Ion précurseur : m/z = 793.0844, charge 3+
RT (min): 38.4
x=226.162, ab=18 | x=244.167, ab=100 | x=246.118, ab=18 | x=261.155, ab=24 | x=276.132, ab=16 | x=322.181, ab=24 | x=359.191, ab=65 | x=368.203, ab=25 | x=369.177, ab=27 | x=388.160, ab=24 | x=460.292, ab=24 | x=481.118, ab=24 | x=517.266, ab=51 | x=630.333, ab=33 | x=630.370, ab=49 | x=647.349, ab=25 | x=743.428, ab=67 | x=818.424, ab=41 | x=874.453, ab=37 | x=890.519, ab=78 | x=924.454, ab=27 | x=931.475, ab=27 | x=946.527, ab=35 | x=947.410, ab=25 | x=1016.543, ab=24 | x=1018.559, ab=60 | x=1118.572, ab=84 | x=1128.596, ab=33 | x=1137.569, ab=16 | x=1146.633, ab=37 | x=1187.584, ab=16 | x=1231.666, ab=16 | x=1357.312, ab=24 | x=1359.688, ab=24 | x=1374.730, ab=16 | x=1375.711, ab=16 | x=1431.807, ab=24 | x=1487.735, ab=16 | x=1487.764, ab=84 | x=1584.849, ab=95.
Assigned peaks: 244.167 [y2 +PK], 359.191 [y3 +D], 517.266 [y5 +TG], 630.333 [y6 +I], 743.428 [y7 +L], 1018.559 [y9 +QF], 1146.633 [y10 +Q], 1374.730 [y12 +DI], 818.424 [b7], 1359.688 [b12], 1487.735 [b13 +Q], 1128.596 [y10-18]
ID: ILETDVFQGDIQQFLITGDPK (99%)
Modifications: none
Elemental formula: C108H169N25O35
Calculated mass: 2376.2213 Da
Precursor mass error: +4.2 ppm
Stretches of unproven order: I1-F7, Q8-G9, D10-I11, T17-G18, P20-K21

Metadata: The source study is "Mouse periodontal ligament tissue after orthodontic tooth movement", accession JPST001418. The sample was taken from Mus musculus. Sample details: strain: C57BL/6J; material: periodontal ligament, distal side (tension); treatment: orthodontic tooth movement (Ni-Ti coil spring, 25 gf); time: 14 days. Proteolysis was carried out with trypsin. These spectra were measured on TripleTOF 5600.